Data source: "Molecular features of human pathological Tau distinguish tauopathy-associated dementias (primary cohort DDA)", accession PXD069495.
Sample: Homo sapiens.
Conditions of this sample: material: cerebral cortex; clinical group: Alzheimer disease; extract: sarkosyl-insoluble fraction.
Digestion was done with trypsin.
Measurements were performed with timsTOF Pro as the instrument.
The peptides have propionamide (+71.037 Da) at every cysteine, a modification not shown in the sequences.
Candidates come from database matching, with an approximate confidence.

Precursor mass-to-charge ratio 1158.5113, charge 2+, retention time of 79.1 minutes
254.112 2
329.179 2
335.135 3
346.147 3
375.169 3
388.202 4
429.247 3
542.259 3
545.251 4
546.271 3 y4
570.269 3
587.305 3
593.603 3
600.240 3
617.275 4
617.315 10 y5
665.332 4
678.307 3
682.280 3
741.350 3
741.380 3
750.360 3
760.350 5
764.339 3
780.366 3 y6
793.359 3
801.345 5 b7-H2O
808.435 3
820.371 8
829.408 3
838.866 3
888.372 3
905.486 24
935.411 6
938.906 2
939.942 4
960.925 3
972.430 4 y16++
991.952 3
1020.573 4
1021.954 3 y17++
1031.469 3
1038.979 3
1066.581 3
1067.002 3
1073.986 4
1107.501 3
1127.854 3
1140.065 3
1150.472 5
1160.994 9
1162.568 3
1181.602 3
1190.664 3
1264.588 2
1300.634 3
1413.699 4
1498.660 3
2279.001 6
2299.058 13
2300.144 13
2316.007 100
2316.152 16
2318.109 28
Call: SWVTTDEGPTWEFYACQPK, fairly high
Modified residues: only the fixed ones; Formula: C106H146N24O33S; Error: -5.4 ppm; Bonds covered: 5 of 18; Species: Homo sapiens; Precursor neutral mass: 2315.008 Da